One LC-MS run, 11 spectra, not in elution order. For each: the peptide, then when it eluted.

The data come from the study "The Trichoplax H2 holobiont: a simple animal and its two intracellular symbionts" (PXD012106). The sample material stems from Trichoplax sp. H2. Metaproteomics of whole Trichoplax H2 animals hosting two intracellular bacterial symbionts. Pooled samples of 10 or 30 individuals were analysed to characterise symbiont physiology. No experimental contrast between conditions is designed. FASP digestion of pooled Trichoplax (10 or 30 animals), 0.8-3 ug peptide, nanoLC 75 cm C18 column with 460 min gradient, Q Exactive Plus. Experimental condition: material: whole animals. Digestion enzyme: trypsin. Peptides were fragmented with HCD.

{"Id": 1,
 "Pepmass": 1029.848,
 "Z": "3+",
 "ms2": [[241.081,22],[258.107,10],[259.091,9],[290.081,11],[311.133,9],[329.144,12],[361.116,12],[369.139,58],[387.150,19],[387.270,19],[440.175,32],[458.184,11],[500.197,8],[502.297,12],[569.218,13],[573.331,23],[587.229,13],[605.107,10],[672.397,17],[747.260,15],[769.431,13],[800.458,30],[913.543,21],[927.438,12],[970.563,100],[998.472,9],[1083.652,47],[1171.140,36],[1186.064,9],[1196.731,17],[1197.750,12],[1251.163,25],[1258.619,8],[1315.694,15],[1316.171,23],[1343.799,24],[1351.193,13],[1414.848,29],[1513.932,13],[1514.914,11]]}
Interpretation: EEQAEC[Carbamidomethyl]PDTADAEKVAFLLGIQVADLVR (0.99)
Peaks accounted for: {"387.270": "y3", "502.297": "y4", "573.331": "y5", "672.397": "y6", "800.458": "y7", "913.543": "y8", "970.563": "y9", "1083.652": "y10", "1196.731": "y11", "1343.799": "y12", "1414.848": "y13", "1171.140": "y22²⁺", "1251.163": "y23²⁺", "1351.193": "y25²⁺", "259.091": "b2", "387.150": "b3", "458.184": "b4", "587.229": "b5", "747.260": "b6", "241.081": "b2-H2O", "369.139": "b3-H2O", "440.175": "b4-H2O", "569.218": "b5-H2O", "258.107": "internal EQ", "290.081": "internal EC[Carbamidomethyl]", "311.133": "internal EQA-H2O", "329.144": "internal EQA", "361.116": "internal AEC[Carbamidomethyl]", "500.197": "internal PDTAD"}
Retention time: 419.9 min

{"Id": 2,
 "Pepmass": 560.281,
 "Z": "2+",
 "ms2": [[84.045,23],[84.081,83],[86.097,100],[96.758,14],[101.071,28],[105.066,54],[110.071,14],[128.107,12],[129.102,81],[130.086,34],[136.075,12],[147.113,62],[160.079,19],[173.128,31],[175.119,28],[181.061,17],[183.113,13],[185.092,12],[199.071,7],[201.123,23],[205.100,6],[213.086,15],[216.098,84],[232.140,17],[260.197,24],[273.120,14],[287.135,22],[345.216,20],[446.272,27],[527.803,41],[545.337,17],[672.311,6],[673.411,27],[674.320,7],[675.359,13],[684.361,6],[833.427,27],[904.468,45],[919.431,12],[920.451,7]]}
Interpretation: SQAC[Carbamidomethyl]QVTLGR (0.99)
Peaks accounted for: {"175.119": "y1", "232.140": "y2", "446.272": "y4", "545.337": "y5", "833.427": "y7", "904.468": "y8", "216.098": "b2", "287.135": "b3", "199.071": "b2-NH3", "84.045": "imm. Q-NH3", "86.097": "imm. L/I", "101.071": "imm. Q"}
Retention time: 64.6 min

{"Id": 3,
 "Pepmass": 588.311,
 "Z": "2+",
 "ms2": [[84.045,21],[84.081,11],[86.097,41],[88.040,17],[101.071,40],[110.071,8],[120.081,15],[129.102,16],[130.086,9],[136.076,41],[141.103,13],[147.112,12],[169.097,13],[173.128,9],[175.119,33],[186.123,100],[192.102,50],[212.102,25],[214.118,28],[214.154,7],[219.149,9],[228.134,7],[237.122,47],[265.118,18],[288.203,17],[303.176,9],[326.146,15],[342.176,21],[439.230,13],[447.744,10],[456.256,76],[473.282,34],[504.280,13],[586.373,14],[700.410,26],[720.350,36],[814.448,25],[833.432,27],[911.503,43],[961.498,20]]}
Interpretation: YTPNNLGIQR (0.99)
Peaks accounted for: {"175.119": "y1", "303.176": "y2", "473.282": "y4", "700.410": "y6", "814.448": "y7", "911.503": "y8", "456.256": "y8²⁺", "265.118": "b2", "447.744": "y8-NH3²⁺", "237.122": "a2", "212.102": "internal PN", "228.134": "internal NL", "326.146": "internal PNN", "342.176": "internal NNL", "439.230": "internal PNNL", "84.045": "imm. Q-NH3", "86.097": "imm. L/I", "101.071": "imm. Q", "136.076": "imm. Y"}
Retention time: 99.2 min

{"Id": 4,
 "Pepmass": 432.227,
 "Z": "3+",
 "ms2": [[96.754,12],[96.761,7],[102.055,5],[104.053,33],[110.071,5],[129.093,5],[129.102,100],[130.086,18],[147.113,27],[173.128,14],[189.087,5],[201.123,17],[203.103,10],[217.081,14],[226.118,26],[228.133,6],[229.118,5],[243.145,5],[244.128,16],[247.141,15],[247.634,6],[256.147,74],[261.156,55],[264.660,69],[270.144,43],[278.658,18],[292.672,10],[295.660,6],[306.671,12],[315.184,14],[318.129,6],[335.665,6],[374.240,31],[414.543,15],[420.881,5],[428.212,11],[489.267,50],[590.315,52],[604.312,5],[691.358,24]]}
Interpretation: KKESMTTDINK (0.99)
Peaks accounted for: {"147.113": "y1", "261.156": "y2", "374.240": "y3", "489.267": "y4", "590.315": "y5", "295.660": "y5²⁺", "691.358": "y6", "129.102": "b2²⁺", "604.312": "b5", "130.086": "y1-NH3", "243.145": "y2-H2O", "244.128": "y2-NH3", "228.133": "b4-H2O²⁺", "189.087": "internal ES-CO", "201.123": "internal DI-CO", "203.103": "internal TT", "217.081": "internal ES", "229.118": "internal DI", "318.129": "internal TTD", "102.055": "imm. E", "104.053": "imm. M"}
Retention time: 37.8 min

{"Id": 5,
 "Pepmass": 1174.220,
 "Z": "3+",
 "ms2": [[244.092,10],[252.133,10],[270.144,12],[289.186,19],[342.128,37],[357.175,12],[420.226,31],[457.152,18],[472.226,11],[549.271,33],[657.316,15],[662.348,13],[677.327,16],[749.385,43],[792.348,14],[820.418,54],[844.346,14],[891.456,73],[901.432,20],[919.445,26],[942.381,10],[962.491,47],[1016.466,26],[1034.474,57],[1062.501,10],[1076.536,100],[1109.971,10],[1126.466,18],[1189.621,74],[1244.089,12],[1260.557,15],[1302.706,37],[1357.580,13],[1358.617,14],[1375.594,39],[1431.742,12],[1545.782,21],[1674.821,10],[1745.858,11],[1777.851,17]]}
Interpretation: ELKGNDYVDPEDPATMAENELLNAAASIEMAAK (0.99)
Peaks accounted for: {"289.186": "y3", "420.226": "y4", "549.271": "y5", "662.348": "y6", "749.385": "y7", "820.418": "y8", "891.456": "y9", "962.491": "y10", "1076.536": "y11", "1189.621": "y12", "1302.706": "y13", "1431.742": "y14", "1545.782": "y15", "1674.821": "y16", "1745.858": "y17", "1244.089": "y24²⁺", "657.316": "b6", "919.445": "b8", "1034.474": "b9", "1260.557": "b11", "1375.594": "b12", "1109.971": "b20²⁺", "901.432": "b8-H2O", "1016.466": "b9-H2O", "1357.580": "b12-H2O", "244.092": "internal EN", "252.133": "internal PAT-H2O", "270.144": "internal PAT", "342.128": "internal DPE", "357.175": "internal NEL", "457.152": "internal DPED"}
Retention time: 417.8 min

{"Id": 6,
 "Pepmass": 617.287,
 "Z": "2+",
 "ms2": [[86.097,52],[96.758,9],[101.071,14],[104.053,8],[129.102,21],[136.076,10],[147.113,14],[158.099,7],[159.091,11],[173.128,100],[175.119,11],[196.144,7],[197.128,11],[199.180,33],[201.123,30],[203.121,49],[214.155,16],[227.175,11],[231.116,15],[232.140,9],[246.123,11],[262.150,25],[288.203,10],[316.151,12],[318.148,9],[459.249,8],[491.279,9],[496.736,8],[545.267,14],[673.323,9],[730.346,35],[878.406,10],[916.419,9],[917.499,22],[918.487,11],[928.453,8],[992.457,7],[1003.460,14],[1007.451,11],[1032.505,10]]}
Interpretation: MVSWGGAPADSR (0.99)
Peaks accounted for: {"175.119": "y1", "262.150": "y2", "545.267": "y5", "673.323": "y7", "730.346": "y8", "916.419": "y9", "1003.460": "y10", "231.116": "b2", "318.148": "b3", "203.121": "a2", "104.053": "imm. M", "159.091": "imm. W"}
Retention time: 116.1 min

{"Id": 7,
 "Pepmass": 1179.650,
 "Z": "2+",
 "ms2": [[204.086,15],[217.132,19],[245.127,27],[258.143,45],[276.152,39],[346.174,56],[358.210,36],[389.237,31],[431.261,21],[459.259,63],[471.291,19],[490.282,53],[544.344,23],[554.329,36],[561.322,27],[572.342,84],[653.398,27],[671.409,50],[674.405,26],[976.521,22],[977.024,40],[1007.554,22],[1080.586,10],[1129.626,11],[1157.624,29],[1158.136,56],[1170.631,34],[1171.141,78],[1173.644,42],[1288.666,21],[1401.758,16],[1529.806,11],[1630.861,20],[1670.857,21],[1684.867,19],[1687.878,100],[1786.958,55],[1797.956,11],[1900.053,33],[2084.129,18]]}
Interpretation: TPFLLVGTQIDLRDDLATIEK (0.99)
Peaks accounted for: {"276.152": "y2", "389.237": "y3", "490.282": "y4", "561.322": "y5", "674.405": "y6", "1173.644": "y10", "1288.666": "y11", "1401.758": "y12", "1529.806": "y13", "1630.861": "y14", "1687.878": "y15", "1786.958": "y16", "1900.053": "y17", "1080.586": "y19²⁺", "346.174": "b3", "459.259": "b4", "572.342": "b5", "671.409": "b6", "1684.867": "b15", "1797.956": "b16", "258.143": "y2-H2O", "1670.857": "y15-NH3", "554.329": "b5-H2O", "653.398": "b6-H2O", "976.521": "b18-H2O²⁺", "977.024": "b18-NH3²⁺", "431.261": "a4", "544.344": "a5", "1170.631": "precursor-H2O²⁺", "1171.141": "precursor-NH3²⁺", "217.132": "internal PF-CO", "245.127": "internal PF", "358.210": "internal PFL", "471.291": "internal PFLL"}
Retention time: 412.3 min

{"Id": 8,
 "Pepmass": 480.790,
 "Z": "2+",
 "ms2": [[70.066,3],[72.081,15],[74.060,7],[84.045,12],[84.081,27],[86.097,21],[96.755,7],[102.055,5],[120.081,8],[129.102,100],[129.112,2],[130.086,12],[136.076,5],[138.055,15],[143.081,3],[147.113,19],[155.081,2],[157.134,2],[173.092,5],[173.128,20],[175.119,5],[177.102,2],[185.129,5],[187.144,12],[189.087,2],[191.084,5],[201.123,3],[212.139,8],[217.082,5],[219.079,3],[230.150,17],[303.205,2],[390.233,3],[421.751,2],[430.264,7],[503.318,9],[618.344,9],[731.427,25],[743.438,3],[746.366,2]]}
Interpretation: TKLDISGVK (0.99)
Peaks accounted for: {"147.113": "y1", "303.205": "y3", "390.233": "y4", "503.318": "y5", "618.344": "y6", "731.427": "y7", "430.264": "y8²⁺", "230.150": "b2", "129.102": "y1-H2O", "130.086": "y1-NH3", "421.751": "y8-NH3²⁺", "212.139": "b2-H2O", "74.060": "a1", "72.081": "imm. V", "84.081": "imm. K-NH3", "86.097": "imm. L/I"}
Retention time: 66.8 min

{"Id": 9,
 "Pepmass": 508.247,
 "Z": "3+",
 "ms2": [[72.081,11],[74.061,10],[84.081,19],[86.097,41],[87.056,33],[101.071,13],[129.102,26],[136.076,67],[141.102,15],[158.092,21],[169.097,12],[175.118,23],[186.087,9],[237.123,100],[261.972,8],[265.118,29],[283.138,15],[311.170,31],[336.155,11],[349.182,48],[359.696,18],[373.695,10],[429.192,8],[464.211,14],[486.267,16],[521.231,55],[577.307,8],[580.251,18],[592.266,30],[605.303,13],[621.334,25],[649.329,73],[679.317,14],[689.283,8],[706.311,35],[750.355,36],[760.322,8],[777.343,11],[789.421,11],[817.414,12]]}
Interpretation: LRDTYPANAGDSSR (0.99)
Peaks accounted for: {"175.118": "y1", "349.182": "y3", "464.211": "y4", "521.231": "y5", "592.266": "y6", "706.311": "y7", "777.343": "y8", "486.267": "b4", "649.329": "b5", "373.695": "b6²⁺", "817.414": "b7", "158.092": "y1-NH3", "689.283": "y7-NH3", "760.322": "y8-NH3", "429.192": "y9-NH3²⁺", "621.334": "a5", "789.421": "a7", "141.102": "internal PA-CO", "169.097": "internal PA", "186.087": "internal AN", "237.123": "internal TY-CO", "265.118": "internal TY", "283.138": "internal PAN", "74.061": "imm. T", "86.097": "imm. L/I", "87.056": "imm. N", "136.076": "imm. Y"}
Retention time: 49.8 min

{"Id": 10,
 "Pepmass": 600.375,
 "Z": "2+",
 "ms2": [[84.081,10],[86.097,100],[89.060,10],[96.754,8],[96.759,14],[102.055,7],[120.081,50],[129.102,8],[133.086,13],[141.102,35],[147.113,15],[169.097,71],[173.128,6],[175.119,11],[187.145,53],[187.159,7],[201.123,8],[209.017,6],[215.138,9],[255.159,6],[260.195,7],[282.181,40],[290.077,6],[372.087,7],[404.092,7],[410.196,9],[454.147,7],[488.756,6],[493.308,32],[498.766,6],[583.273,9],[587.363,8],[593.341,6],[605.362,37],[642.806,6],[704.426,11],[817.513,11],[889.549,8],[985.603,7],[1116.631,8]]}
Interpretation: TLPAIVPFTLK (0.99)
Peaks accounted for: {"147.113": "y1", "260.195": "y2", "605.362": "y5", "704.426": "y6", "817.513": "y7", "985.603": "y9", "493.308": "y9²⁺", "215.138": "b2", "129.102": "y1-H2O", "187.145": "a2", "141.102": "internal PA-CO", "169.097": "internal PA", "282.181": "internal LPA", "84.081": "imm. K-NH3", "86.097": "imm. L/I", "120.081": "imm. F"}
Retention time: 287.0 min

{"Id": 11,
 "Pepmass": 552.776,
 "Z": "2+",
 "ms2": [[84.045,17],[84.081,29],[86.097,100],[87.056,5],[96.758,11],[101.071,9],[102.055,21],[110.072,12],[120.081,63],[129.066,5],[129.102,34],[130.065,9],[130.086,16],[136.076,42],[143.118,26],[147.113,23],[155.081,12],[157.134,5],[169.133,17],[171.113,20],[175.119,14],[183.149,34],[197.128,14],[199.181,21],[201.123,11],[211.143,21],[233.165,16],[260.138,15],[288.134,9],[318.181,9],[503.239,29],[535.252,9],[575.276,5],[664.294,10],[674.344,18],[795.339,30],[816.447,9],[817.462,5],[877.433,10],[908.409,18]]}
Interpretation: VPLMEC[Carbamidomethyl]VEK (0.99)
Peaks accounted for: {"147.113": "y1", "535.252": "y4", "664.294": "y5", "795.339": "y6", "908.409": "y7", "503.239": "y8²⁺", "197.128": "b2", "129.102": "y1-H2O", "130.086": "y1-NH3", "169.133": "a2", "84.045": "imm. E-H2O", "84.081": "imm. K-NH3", "86.097": "imm. L/I", "102.055": "imm. E"}
Retention time: 130.0 min